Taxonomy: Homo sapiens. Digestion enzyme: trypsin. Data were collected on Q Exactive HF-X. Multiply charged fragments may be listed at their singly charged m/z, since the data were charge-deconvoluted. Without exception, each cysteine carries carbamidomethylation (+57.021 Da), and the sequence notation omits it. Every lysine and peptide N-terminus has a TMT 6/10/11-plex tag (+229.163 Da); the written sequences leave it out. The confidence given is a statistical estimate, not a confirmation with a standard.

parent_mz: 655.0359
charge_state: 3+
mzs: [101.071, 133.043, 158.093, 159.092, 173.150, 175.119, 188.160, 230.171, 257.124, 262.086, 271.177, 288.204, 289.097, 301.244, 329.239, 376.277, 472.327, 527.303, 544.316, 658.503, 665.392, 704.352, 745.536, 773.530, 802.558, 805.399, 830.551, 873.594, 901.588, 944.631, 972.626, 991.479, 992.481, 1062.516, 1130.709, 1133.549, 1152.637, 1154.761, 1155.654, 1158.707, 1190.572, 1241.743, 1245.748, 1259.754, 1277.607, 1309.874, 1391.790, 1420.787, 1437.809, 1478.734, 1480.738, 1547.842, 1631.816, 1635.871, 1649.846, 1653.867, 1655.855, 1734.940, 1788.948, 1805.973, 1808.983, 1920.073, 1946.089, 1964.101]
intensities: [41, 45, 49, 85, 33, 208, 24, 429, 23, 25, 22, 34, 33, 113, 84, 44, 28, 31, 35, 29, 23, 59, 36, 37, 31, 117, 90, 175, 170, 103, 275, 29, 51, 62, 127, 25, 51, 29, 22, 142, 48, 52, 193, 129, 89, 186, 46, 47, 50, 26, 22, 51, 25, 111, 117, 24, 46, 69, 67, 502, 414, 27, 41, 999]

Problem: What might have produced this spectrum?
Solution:
* VKSGAAWTCQQLR (prob. 0.99)

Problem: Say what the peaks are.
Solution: 175.119: y1, 288.204: y2, 544.316: y4, 704.352: y5, 805.399: y6, 991.479: y7, 1062.516: y8, 1133.549: y9, 1190.572: y10, 1277.607: y11, 329.239: b1, 773.530: b3, 830.551: b4, 901.588: b5, 972.626: b6, 1158.707: b7, 1259.754: b8, 1547.842: b10, 158.093: y1-NH3, 271.177: y2-NH3, 1241.743: b8-H2O, 301.244: a1, 658.503: a2, 745.536: a3, 802.558: a4, 873.594: a5, 944.631: a6, 1130.709: a7, 101.071: Imm-Q, 133.043: Imm-C(cam), 159.092: Imm-W, 230.171: tag ion